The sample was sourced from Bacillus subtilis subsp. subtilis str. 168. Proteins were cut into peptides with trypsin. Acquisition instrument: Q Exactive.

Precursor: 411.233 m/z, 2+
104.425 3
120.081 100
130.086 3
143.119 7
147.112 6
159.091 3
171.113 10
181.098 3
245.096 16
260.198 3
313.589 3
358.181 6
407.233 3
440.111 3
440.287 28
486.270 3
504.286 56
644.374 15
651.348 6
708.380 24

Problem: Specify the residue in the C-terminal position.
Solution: Residue: lysine (K).

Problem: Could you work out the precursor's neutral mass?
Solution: That works out to 820.451 Da: (m/z − 1.00728) × 2.

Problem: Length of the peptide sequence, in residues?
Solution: It has 7 residues.

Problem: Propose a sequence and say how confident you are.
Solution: LGFPM[+15.9949]LK
Assignment confidence: high

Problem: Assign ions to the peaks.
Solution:
- 147.112: y1+
- 260.198: y2+
- 407.233: y3+
- 504.286: y4+
- 651.348: y5+
- 708.380: y6+
- 171.113: b2+
- 130.086: y1-NH3+
- 440.287: y4-CH4SO+
- 644.374: y6-CH4SO+
- 143.119: a2+
- 245.096: internal PM[+15.9949]
- 358.181: internal PM[+15.9949]L
- 120.081: imm F

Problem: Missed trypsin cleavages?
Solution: No.

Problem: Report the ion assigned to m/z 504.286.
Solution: Ion: y4+. m/z: 504.286. Corresponds to the last 4 residues (PMLK), charge 1+.

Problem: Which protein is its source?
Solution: Glycine--tRNA ligase alpha subunit (glyQ, P54380), residues 282 to 288.

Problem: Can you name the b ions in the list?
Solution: b2.